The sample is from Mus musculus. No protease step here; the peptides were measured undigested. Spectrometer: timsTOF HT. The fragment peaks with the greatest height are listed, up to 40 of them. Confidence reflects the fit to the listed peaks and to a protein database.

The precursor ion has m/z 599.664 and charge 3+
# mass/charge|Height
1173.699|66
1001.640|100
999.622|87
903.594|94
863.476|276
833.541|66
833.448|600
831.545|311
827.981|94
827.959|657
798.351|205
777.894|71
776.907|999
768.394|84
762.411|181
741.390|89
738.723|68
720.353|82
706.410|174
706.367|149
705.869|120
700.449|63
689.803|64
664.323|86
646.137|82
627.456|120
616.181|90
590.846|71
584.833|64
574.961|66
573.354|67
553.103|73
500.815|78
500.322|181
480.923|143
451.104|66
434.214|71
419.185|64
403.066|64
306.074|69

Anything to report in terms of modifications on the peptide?
No.

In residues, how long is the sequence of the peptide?
It has 17 residues.

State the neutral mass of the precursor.
Applying (m/z − 1.00728) × 3 yields 1795.970 Da.

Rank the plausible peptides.
AAGWTHSSPAGFRLLLL, 0.99

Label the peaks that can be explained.
y(5) (627.456); y(7) (831.545); y(9)^2+ (500.322); y(11) (1173.699); y(13)^2+ (706.410); y(15)^2+ (827.959); y(16)^2+ (863.476); b(8) (798.351); b(15)^2+ (776.907); b(16)^2+ (833.448); b(15)-NH3^2+ (768.394)